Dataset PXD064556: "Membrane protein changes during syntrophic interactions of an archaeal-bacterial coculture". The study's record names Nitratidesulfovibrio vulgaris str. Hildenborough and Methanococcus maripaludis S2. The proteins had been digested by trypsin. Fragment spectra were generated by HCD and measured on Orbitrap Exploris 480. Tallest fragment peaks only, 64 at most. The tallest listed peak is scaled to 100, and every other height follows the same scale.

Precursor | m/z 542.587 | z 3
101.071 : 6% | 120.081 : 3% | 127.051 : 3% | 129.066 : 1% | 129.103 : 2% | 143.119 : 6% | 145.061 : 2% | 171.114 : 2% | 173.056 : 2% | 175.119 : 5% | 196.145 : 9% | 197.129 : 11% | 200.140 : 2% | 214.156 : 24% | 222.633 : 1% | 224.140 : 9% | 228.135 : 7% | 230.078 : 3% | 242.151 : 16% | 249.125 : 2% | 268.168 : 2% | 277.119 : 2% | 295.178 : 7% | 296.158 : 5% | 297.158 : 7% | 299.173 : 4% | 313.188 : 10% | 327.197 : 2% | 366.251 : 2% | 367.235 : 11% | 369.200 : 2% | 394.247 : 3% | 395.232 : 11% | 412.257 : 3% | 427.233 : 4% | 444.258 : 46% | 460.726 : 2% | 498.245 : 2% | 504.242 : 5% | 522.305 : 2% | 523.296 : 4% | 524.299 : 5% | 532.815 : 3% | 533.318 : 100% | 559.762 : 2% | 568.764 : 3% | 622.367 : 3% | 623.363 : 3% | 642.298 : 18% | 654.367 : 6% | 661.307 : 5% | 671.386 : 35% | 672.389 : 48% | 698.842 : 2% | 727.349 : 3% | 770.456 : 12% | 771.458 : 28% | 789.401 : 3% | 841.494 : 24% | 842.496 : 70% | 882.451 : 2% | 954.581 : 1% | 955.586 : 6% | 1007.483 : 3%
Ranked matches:
1) GDGIFESMKYEHGR | 90%
Mods: none; Chemical formula: C70H104N20O23S; Theoretical neutral mass: 1624.7304 Da; Intensity explained: 10%; Protein: Aminotransferase, class IV (DVU_3047, Q726Q9); Location: 55-68; Measured neutral mass: 1624.739 Da
Identified fragments: 175.119 [y1 +R]; 369.200 [y3 +HG]; 498.245 [y4 +E]; 661.307 [y5 +Y]; 789.401 [y6 +K]; 460.726 [y7++ +M]; 1007.483 [y8 +S]; 504.242 [y8++]; 568.764 [y9++ +E]; 642.298 [y10++ +F]; 698.842 [y11++ +I]; 727.349 [y12++ +G]; 173.056 [b2 +GD]; 230.078 [b3 +G]; 559.762 [y9-H2O++]; 145.061 [a2]; 120.081 [Imm-F]
Probable co-eluting peptide: QLAVQVPTAR (2+, m/z 541.82): 242.151 [b2]; 313.188 [b3]; 412.257 [b4]; 444.258 [y4]; 671.386 [y6]; 770.456 [y7]; 841.494 [y8]; 954.581 [y9]